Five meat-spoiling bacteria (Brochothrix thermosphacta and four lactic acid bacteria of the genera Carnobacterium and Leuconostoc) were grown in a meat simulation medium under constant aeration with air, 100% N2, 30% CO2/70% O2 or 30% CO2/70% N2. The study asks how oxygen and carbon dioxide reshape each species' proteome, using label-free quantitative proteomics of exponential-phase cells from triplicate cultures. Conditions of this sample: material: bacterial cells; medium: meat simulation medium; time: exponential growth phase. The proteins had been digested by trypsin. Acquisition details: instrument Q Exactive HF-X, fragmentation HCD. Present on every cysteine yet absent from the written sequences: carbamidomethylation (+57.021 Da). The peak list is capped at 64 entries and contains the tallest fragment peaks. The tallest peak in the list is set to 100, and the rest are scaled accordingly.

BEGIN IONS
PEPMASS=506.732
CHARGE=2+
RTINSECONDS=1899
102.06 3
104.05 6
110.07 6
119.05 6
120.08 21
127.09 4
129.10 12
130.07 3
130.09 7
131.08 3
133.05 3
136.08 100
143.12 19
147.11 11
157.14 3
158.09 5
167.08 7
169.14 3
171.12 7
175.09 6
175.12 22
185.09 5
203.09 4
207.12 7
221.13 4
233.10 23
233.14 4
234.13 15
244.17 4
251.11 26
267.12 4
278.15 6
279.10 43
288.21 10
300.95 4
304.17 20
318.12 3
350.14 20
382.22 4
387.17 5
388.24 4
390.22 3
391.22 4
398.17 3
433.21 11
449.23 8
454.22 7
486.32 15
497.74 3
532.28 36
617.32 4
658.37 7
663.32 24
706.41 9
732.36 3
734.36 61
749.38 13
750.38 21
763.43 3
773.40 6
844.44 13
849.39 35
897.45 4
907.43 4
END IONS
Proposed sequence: YDAMVEER, 99%
PTMs: none
Molecular formula: C42H65N11O16S
Theoretical neutral mass: 1011.4331 Da
Intensity explained: 55%
From protein: ABC transporter ATP-binding protein/permease (MX635_11705, A0AAW8RHD1)
Protein positions: 457-464
Neutral mass: 1011.449 Da
Order not shown by the fragments: none
Matched peaks: 136.08: immonium Y | 734.36: y6 | 279.10: b2 | 532.28: y4 | 849.39: y7 | 251.11: a2 | 663.32: y5 | 175.12: y1 | 350.14: b3 | 304.17: y2 | 433.21: y3 | 104.05: immonium M | 175.09: int. AM-CO | 158.09: y1-NH3 | 203.09: int. AM | 318.12: int. DAM | 102.06: immonium E